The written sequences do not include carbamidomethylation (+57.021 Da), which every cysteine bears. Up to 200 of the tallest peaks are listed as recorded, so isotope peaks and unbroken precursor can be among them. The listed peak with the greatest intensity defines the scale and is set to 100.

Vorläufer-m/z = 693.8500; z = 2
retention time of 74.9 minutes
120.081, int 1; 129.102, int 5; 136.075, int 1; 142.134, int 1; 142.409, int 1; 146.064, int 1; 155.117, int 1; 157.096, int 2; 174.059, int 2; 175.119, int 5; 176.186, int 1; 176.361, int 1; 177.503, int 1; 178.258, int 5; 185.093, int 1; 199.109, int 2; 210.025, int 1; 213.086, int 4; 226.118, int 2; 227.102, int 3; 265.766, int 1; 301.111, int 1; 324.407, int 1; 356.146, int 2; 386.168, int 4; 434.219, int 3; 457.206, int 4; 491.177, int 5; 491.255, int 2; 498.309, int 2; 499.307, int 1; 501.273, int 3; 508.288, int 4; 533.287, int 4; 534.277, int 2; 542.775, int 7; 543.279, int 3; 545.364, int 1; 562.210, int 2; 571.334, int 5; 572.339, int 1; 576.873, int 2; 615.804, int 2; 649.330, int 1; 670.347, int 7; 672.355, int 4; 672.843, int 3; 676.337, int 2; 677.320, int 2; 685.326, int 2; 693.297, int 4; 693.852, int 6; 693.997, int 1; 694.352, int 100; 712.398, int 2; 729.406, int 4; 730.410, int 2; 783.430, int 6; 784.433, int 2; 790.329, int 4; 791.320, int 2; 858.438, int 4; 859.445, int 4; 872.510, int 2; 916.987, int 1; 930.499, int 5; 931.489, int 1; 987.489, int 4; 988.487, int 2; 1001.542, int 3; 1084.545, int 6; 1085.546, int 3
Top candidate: (carb)-INDAFLHVMQR (prob. 90%)
Modified residues: carbamylation on the N-terminus
Elemental formula: C60H95N19O17S
Cleavages seen: 9 of 10
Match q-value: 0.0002
Taxon: Mus musculus
Stretches of unproven order: N2-D3
Interpreted peaks:
- y5, 670.347
- b9^2+, 542.775
- y6, 783.430
- p^2+, 693.852
- y7, 930.499
- a1, 129.102
- y1, 175.119
- b3, 386.168
- b4, 457.206
- y4, 533.287
- y8^2+, 501.273
- y3, 434.219
- y8, 1001.542
- b9^2+ M+1, 543.279
- y10^2+, 615.804
- y6 M+1, 784.433
- b1, 157.096
- F immonium, 120.081

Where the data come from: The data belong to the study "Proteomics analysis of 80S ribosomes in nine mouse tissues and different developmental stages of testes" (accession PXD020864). The biological material was derived from Mus musculus. The proteins had been digested by trypsin. MS2 spectra: HCD, acquired on Orbitrap Fusion Lumos.